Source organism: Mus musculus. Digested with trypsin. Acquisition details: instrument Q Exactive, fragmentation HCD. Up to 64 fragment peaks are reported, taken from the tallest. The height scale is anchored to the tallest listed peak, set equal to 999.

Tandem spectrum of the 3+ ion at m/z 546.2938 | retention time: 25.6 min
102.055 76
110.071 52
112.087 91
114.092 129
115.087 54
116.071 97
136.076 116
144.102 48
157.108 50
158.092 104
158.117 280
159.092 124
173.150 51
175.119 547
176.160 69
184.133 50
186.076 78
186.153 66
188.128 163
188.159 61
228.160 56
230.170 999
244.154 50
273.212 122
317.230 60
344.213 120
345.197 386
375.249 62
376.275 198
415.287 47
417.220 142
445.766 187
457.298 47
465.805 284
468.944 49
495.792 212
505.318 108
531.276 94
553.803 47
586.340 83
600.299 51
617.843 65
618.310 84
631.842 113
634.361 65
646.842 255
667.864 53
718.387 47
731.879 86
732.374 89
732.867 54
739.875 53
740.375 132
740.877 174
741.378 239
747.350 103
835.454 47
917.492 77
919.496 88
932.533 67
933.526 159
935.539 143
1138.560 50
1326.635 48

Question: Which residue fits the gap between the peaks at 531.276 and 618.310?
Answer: They sit 87.034 apart, and that matches serine (S) (residue mass 87.032).

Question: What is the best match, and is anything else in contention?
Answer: [TMT6plex]-DWSETGK[TMT6plex]AER
Probability correct: 99%
Other candidates: n/a

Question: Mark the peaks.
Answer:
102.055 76 immonium E
110.071 52 ?
112.087 91 immonium R-NH3
114.092 129 ?
115.087 54 ?
116.071 97 ?
136.076 116 ?
144.102 48 ?
157.108 50 y1-H2O
158.092 104 y1-NH3
158.117 280 ?
159.092 124 immonium W
173.150 51 ?
175.119 547 y1
176.160 69 ?
184.133 50 ?
186.076 78 ?
186.153 66 ?
188.128 163 ?
188.159 61 ?
228.160 56 ?
230.170 999 tag ion
244.154 50 ?
273.212 122 ?
317.230 60 ?
344.213 120 ?
345.197 386 b1
375.249 62 ?
376.275 198 ?
415.287 47 ?
417.220 142 ?
445.766 187 y6^2
457.298 47 ?
465.805 284 ?
468.944 49 ?
495.792 212 ?
505.318 108 ?
531.276 94 b2
553.803 47 y8^2
586.340 83 ?
600.299 51 b3-H2O
617.843 65 ?
618.310 84 b3
631.842 113 b7^2
634.361 65 ?
646.842 255 y9^2
667.864 53 ?
718.387 47 ?
731.879 86 b9^2
732.374 89 b9^2 M+1
732.867 54 ?
739.875 53 ?
740.375 132 ?
740.877 174 ?
741.378 239 ?
747.350 103 b4
835.454 47 ?
917.492 77 ?
919.496 88 ?
932.533 67 ?
933.526 159 ?
935.539 143 ?
1138.560 50 ?
1326.635 48 ?

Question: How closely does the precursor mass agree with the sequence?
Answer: That is an error of -1.6 ppm, since the calculated m/z is 546.2947.

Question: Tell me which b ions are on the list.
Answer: b1, b2, b3, b4, b7 and b9.